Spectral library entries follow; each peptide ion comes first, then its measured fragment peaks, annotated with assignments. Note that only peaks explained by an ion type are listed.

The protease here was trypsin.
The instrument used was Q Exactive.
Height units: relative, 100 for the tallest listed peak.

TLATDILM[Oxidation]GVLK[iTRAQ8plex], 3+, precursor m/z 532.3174
[187.144]=100 (a2),
[205.063]=13 (int(M[Oxidation]G)),
[215.139]=31 (b2),
[233.131]=6 (int(LM[Oxidation]-CO)),
[261.127]=6 (int(LM[Oxidation])),
[270.108]=13 (int(ATD-H2O)),
[286.176]=6 (b3),
[288.117]=10 (int(ATD)),
[305.210]=7 (whole tag),
[401.203]=9 (int(LATD)),
[451.314]=52 (y1),
[502.250]=7 (b5),
[564.398]=53 (y2),
[597.321]=9 (b6-H2O),
[615.334]=8 (b6),
[720.488]=11 (y4)
Estimated confidence: 0.99

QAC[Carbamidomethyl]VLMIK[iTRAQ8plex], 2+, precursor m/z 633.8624
[101.071]=18 (a1),
[133.043]=59 (immonium C(cam)),
[172.108]=21 (a2),
[182.092]=32 (b2-H2O),
[200.102]=26 (b2),
[305.211]=25 (whole tag),
[342.123]=25 (b3-H2O),
[343.106]=69 (b3-NH3),
[360.133]=33 (b3),
[442.175]=31 (b4-NH3),
[451.315]=100 (y1),
[564.399]=40 (y2),
[695.435]=36 (y3),
[808.513]=28 (y4)
Estimated confidence: 0.99

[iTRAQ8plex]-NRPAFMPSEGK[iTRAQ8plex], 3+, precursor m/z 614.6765
[104.053]=73 (immonium M),
[445.759]=68 (b5(2+)),
[451.314]=100 (y1),
[508.339]=80 (y2),
[511.278]=69 (b6(2+)),
[637.377]=40 (y3),
[724.405]=68 (y4),
[821.463]=80 (y5),
[1021.553]=67 (b6)
Estimated confidence: 0.99

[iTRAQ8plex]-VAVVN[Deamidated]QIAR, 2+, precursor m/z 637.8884
[158.092]=10 (y1-NH3),
[175.119]=41 (y1),
[229.130]=9 (y2-NH3),
[244.092]=11 (int(N[Deamidated]Q)),
[376.282]=10 (a1),
[404.277]=44 (b1),
[469.287]=10 (y4-H2O),
[475.313]=20 (b2),
[487.298]=100 (y4),
[574.387]=19 (b3),
[602.325]=30 (y5),
[673.450]=8 (b4),
[701.398]=11 (y6),
[788.469]=7 (b5),
[800.458]=9 (y7),
[871.497]=35 (y8)
Estimated confidence: 0.99